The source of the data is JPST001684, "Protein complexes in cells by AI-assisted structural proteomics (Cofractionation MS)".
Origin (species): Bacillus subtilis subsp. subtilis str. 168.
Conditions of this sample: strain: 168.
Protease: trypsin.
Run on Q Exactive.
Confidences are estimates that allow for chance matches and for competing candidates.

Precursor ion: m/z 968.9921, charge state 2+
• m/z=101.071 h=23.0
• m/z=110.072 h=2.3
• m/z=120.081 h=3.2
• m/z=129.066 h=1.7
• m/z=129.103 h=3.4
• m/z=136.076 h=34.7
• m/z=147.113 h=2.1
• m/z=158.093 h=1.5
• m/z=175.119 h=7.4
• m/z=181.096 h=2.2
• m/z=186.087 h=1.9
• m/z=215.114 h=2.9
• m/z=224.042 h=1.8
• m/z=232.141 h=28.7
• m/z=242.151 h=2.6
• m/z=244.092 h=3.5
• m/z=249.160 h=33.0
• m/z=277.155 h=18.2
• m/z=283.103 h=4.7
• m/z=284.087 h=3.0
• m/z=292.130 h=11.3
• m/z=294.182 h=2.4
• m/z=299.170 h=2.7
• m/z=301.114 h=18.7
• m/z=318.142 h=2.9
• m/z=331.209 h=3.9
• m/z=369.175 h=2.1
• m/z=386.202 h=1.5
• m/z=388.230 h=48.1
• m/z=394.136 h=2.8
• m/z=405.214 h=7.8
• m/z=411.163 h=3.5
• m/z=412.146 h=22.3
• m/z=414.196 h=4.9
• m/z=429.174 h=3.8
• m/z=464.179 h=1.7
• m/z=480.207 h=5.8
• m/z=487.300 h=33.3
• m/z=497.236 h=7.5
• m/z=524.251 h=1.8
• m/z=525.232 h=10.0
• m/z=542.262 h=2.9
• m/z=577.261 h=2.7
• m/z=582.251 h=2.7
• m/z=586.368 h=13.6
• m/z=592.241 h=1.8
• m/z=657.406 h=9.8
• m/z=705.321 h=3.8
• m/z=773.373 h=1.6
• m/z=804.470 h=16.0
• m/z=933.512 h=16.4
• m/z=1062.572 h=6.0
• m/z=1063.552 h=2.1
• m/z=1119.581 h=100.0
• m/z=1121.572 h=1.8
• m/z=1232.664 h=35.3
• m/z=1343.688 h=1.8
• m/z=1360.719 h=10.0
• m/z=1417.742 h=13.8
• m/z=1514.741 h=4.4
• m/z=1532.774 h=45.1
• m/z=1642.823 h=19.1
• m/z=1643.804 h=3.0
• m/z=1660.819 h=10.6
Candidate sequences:
#1 LYQN[Deamidated]GQIGEEFAVVGVGR (0.99)
PTMs: deamidation on N4 | Chemical formula: C86H133N23O28 | Theoretical neutral mass: 1935.9690 Da | Precursor mass error: +0.3 ppm | Intensity explained: 85% | Bond coverage: 15 of 17 | From protein: Glucose-6-phosphate 1-dehydrogenase (zwf, P54547) | Protein positions: 32-49
What each peak is: 175.119 [y(1)], 232.141 [y(2)], 331.209 [y(3)], 388.230 [y(4)], 487.300 [y(5)], 586.368 [y(6)], 657.406 [y(7)], 804.470 [y(8)], 933.512 [y(9)], 1119.581 [y(11)], 1232.664 [y(12)], 1360.719 [y(13)], 1417.742 [y(14)], 1532.774 [y(15)], 1660.819 [y(16)], 277.155 [b(2)], 405.214 [b(3)], 577.261 [b(5)], 705.321 [b(6)], 158.093 [y(1)-NH3], 215.114 [y(2)-NH3], 1343.688 [y(13)-NH3], 1642.823 [y(16)-H2O], 1643.804 [y(16)-NH3], 249.160 [a(2)], 186.087 [internal GQ], 242.151 [internal QI], 244.092 [internal QN[Deamidated]], 292.130 [internal YQ], 299.170 [internal GQI], 301.114 [internal QN[Deamidated]G], 414.196 [internal N[Deamidated]GQI], 429.174 [internal QN[Deamidated]GQ], 464.179 [internal YQN[Deamidated]G], 101.071 [imm. Q], 120.081 [imm. F], 136.076 [imm. Y]